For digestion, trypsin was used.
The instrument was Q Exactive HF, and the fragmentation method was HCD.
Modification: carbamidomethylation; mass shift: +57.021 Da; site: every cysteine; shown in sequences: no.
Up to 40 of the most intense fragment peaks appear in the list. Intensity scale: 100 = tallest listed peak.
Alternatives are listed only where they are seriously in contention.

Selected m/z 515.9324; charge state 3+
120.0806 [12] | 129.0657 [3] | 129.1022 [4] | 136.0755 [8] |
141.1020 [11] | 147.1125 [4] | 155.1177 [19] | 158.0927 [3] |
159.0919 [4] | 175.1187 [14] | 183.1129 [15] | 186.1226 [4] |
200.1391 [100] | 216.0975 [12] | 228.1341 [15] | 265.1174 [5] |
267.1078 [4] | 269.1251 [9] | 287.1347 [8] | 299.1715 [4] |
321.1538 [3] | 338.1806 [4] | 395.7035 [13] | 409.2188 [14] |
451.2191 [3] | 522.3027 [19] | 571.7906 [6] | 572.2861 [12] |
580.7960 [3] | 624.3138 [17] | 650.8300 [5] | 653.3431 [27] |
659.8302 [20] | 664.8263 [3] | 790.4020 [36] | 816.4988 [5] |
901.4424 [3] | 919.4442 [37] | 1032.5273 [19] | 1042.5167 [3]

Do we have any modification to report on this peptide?
No, none.

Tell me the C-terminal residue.
Arginine, R.

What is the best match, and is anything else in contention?
  NIASQIEHMIAYR (0.99)

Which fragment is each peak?
175.1187 = y1, 338.1806 = y2, 409.2188 = y3, 522.3027 = y4, 653.3431 = y5, 790.4020 = y6, 395.7035 = y6(2+), 919.4442 = y7, 1032.5273 = y8, 580.7960 = y9(2+), 624.3138 = y10(2+), 659.8302 = y11(2+), 228.1341 = b2, 299.1715 = b3, 158.0927 = y1-NH3, 321.1538 = y2-NH3, 451.2191 = y7-H2O(2+), 571.7906 = y9-H2O(2+), 572.2861 = y9-NH3(2+), 650.8300 = y11-H2O(2+), 200.1391 = a2, 216.0975 = internal-SQ, 267.1078 = internal-EH, 269.1251 = internal-ASQ-H2O, 287.1347 = internal-ASQ, 136.0755 = immonium Y

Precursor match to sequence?
Error in ppm: -1.0 (calculated m/z 515.9329).

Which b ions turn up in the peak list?
b2 and b3.